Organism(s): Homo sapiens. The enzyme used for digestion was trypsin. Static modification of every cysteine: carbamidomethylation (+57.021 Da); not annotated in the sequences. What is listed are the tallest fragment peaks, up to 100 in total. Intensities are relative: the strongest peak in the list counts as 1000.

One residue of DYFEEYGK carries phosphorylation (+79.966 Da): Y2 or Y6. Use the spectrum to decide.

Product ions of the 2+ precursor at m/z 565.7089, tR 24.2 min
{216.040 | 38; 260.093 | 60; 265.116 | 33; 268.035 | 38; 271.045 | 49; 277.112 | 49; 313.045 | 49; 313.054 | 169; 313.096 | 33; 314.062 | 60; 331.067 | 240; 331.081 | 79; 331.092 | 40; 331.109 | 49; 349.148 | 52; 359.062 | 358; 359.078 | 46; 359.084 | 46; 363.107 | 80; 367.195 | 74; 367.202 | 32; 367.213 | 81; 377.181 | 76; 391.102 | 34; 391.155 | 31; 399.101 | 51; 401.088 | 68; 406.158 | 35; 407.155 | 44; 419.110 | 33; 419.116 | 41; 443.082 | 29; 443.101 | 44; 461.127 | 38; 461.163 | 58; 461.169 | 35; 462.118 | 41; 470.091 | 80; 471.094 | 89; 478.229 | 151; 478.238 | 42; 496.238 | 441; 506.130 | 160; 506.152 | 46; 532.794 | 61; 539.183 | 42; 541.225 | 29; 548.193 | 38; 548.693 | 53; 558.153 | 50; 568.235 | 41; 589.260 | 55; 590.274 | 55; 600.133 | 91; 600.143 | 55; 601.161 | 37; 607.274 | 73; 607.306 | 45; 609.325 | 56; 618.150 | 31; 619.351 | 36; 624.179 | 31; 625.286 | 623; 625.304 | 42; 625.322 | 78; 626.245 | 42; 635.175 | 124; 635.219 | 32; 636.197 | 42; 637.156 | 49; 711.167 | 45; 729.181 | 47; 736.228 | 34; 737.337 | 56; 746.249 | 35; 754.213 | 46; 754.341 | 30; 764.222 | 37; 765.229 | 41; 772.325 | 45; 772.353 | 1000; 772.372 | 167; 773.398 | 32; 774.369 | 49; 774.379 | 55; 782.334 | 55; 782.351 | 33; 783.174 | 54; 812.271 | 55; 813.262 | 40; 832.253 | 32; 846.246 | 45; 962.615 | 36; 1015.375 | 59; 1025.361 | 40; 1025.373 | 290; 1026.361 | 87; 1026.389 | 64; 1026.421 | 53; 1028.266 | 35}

Answer: Y2 (DY[Phospho]FEEYGK). A fit to y4 at 496.238, y5 at 625.286 and y6 at 772.353 is obtained with Y2 and not with Y6.

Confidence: almost certain, 99%
Assigned peaks: 216.04 = imm(Y(ph)), 331.07 = a2, 359.06 = b2, 363.11 = int Y[Phospho]F-CO, 367.20 = y3, 391.10 = int Y[Phospho]F, 406.16 = int FEE, 478.23 = y4-H2O, 496.24 = y4, 506.13 = b3, 607.27 = y5-H2O, 625.29 = y5, 635.18 = b4, 754.34 = y6-H2O, 764.22 = b5, 772.35 = y6, 1015.38 = y7